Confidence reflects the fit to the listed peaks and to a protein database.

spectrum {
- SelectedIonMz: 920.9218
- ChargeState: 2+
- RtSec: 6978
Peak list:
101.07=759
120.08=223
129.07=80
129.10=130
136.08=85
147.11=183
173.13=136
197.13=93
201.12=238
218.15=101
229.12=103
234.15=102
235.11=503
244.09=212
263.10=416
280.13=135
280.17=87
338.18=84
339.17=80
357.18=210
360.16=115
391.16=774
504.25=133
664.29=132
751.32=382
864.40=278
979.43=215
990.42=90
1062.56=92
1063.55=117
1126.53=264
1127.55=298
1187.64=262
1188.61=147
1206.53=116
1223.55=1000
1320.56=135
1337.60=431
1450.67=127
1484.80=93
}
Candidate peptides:
1. DFQINPFDLSNNSDSK, confident
Calculated monoisotopic mass: 1839.8275 Da | Error: +0.8 ppm | Neutral mass: 1839.829 Da | Order not fixed by the main ion series: D1-F2, P6-F7, N11-D14
Fragment matches:
147.11: y1
234.15: y2
664.29: y6
751.32: y7
864.40: y8
979.43: y9
1223.55: y11
1337.60: y12
263.10: b2
391.16: b3
504.25: b4
129.10: y1-H2O
1206.53: y11-NH3
1320.56: y12-NH3
235.11: a2
173.13: internal LS-CO
201.12: internal LS
229.12: internal DL
360.16: internal PFD
101.07: Imm-Q
120.08: Imm-F

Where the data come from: enzyme=trypsin. Fragmentation by HCD.